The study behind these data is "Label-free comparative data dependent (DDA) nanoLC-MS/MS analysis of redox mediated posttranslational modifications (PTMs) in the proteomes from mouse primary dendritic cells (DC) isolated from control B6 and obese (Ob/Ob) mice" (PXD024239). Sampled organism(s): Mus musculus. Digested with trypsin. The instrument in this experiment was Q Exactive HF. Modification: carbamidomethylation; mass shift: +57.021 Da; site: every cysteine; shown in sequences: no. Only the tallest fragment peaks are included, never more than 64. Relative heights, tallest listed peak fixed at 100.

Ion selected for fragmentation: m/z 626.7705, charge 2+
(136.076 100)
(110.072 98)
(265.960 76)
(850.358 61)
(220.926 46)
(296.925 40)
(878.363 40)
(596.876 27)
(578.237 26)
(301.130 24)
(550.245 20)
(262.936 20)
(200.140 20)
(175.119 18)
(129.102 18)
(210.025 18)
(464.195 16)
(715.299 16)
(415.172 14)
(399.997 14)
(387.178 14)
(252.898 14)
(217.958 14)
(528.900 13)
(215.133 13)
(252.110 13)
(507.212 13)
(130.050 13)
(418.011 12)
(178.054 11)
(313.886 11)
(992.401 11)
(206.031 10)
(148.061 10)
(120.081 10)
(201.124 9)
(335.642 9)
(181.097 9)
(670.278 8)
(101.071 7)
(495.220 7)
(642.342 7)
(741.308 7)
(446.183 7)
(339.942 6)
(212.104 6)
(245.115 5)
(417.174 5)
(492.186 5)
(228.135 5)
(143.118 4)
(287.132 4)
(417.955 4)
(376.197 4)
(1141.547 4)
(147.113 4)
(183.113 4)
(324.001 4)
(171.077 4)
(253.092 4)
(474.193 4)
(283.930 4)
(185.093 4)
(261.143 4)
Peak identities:
* 110.072 = H immonium
* 130.050 = y1-H2O
* 136.076 = Y immonium
* 148.061 = y1
* 261.143 = y2
* 387.178 = a4
* 415.172 = b4
* 464.195 = int. YHY
* 495.220 = y4-NH3
* 550.245 = a5
* 578.237 = b5
* 850.358 = a7
* 878.363 = b7
* 992.401 = b8
Proposed peptides:
* GGYHYYHNLE [75%]